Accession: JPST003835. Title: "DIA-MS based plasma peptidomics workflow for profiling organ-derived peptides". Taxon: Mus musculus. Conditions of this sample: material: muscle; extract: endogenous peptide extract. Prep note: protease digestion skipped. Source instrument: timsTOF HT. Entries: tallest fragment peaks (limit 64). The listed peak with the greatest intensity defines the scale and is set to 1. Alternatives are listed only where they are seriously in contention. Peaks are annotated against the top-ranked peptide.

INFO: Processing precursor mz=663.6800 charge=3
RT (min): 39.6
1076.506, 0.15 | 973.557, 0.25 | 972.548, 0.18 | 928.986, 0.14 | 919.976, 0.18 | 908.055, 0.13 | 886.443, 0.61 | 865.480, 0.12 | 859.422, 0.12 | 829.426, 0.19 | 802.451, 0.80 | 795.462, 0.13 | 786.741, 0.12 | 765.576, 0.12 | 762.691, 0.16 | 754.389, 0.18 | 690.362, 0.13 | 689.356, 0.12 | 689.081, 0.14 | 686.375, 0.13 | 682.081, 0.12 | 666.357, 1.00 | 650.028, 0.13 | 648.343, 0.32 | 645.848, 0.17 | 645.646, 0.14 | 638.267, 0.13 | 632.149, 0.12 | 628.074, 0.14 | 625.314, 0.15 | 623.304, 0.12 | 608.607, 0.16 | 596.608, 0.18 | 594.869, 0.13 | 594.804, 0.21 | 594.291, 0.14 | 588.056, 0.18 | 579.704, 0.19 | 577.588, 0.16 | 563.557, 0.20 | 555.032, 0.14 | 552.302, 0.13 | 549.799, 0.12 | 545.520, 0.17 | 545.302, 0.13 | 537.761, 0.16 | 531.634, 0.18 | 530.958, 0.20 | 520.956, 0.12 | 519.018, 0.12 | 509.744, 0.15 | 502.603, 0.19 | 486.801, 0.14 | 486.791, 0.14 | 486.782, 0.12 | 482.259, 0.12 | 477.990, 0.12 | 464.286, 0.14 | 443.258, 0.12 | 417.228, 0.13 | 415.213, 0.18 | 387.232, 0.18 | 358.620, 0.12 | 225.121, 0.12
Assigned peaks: 415.213 (y7^2+) | 486.782 (b10^2+) | 537.761 (y10^2+) | 552.302 (b11^2+) | 594.291 (y11^2+) | 648.343 (y6-H2O) | 666.357 (y6) | 689.356 (b7) | 802.451 (b8) | 829.426 (y7) | 886.443 (y8) | 919.976 (b18-H2O^2+) | 928.986 (b18^2+) | 972.548 (b10)
Proposed sequence: VAAKFDGILGMGYPHISVN (0.90)
Chemical formula: C91H141N23O25S | Mass error: -0.4 ppm | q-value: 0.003 | Measured neutral mass: 1988.018 Da